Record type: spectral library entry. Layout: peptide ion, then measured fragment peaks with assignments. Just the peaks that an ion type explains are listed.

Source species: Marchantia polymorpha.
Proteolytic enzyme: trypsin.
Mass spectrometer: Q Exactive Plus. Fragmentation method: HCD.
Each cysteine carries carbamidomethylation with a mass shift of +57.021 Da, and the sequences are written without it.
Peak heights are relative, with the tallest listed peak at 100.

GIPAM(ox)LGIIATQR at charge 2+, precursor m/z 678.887
(101.07,3) [immonium Q]
(141.10,11) [int(PA-CO)]
(143.12,35) [a2]
(169.10,18) [int(PA)]
(171.11,12) [b2]
(175.12,13) [y1]
(185.13,8) [int(IA)]
(233.13,4) [int(M(ox)L-CO)]
(261.13,4) [int(M(ox)L)]
(284.20,10) [int(LGI)]
(316.13,41) [int(PAM(ox))]
(397.28,3) [int(LGII)]
(404.23,6) [y3]
(422.24,6) [b5-CH4SO]
(429.22,16) [int(IPAM(ox))]
(458.24,3) [a5]
(475.26,18) [y4]
(486.24,10) [b5]
(509.79,5) [y9^2+]
(535.32,3) [b6-CH4SO]
(561.83,26) [y11-CH4SO^2+]
(584.82,3) [y11-H2O^2+]
(588.34,25) [y5]
(593.83,100) [y11^2+]
(599.32,9) [b6]
(701.43,12) [y6]
(758.45,56) [y7]
(871.53,33) [y8]
(954.58,8) [y9-CH4SO]
(1018.57,15) [y9]
(1089.61,9) [y10]
(1122.65,5) [y11-CH4SO]
(1186.66,8) [y11]
Confidence in the match: confident, 99%

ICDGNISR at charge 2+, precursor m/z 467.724
(133.04,9) [immonium C(cam)]
(173.13,24) [int(IS-CO)]
(175.12,23) [y1]
(183.11,7) [int(IS-H2O)]
(201.12,5) [int(IS)]
(246.13,12) [a2]
(262.15,10) [y2]
(274.12,16) [b2]
(276.06,10) [int(CD)]
(287.10,3) [int(DGN)]
(375.23,6) [y3]
(389.15,4) [b3]
(402.18,6) [y7-H2O^2+]
(402.67,4) [y7-NH3^2+]
(411.18,23) [y7^2+]
(489.28,3) [y4]
(546.30,50) [y5]
(643.31,3) [y6-H2O]
(644.30,3) [y6-NH3]
(661.33,97) [y6]
(804.33,6) [y7-NH3]
(821.36,100) [y7]
Confidence in the match: confident, 99%